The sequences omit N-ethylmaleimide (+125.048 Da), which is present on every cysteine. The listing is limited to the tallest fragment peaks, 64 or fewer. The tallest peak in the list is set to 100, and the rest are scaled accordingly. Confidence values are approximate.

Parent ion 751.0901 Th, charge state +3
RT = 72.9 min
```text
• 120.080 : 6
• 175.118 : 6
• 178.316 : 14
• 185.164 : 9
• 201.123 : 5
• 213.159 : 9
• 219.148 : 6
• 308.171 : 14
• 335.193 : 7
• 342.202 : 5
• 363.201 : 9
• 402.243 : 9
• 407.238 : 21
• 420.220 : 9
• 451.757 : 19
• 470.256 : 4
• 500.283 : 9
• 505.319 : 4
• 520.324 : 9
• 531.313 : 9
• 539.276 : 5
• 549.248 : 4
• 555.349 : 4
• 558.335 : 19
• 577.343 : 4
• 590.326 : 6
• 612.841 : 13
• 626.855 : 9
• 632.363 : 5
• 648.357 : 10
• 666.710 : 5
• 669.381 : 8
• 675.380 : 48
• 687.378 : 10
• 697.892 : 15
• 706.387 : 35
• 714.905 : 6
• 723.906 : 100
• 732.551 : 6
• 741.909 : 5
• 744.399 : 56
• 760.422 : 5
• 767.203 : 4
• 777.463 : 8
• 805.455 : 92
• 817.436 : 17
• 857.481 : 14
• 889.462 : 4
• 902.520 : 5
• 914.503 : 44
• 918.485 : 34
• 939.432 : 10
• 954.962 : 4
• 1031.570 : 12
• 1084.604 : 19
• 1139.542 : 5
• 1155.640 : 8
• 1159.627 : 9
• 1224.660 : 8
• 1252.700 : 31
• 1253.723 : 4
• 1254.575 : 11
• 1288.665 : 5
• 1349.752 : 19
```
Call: AVHVIGEVPPPAGLGLGEGVGGIR 99%
PTMs: none
Chemical formula: C101H167N29O29
Monoisotopic mass: 2250.2485 Da
Mass error: +0.0 ppm
Measured neutral mass: 2250.248 Da
Annotated peaks: y1 at 175.118, y4 at 402.243, y6 at 558.335, y7 at 687.378, y8 at 744.399, y9 at 857.481, y10 at 914.503, y12 at 1084.604, y13 at 1155.640, y14 at 1252.700, y14^2 at 626.855, y15 at 1349.752, y15^2 at 675.380, y16^2 at 723.906, b3 at 308.171, b4 at 407.238, b5 at 520.324, b6 at 577.343, b7 at 706.387, b8 at 805.455, b9^2 at 451.757, b10^2 at 500.283, b13 at 1224.660, b13^2 at 612.841, b14^2 at 669.381, b15^2 at 697.892, y16-18^2 at 714.905, a8 at 777.463, VI-28 internal at 185.164, VI internal at 213.159, PPPA internal at 363.201

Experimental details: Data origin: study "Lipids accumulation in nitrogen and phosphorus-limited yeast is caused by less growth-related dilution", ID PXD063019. Species in the dataset: Yarrowia lipolytica and Rhodotorula toruloides. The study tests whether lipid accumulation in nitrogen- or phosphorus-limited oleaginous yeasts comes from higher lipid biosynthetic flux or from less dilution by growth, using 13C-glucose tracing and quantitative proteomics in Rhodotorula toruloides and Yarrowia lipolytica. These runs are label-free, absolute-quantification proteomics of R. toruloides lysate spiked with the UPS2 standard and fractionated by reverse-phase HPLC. Sample conditions: strain: IFO0880; material: cells; method: label-free data-dependent acquisition, Orbitrap Fusion Lumos. Digestion of the proteins employed trypsin. Fragmented using HCD.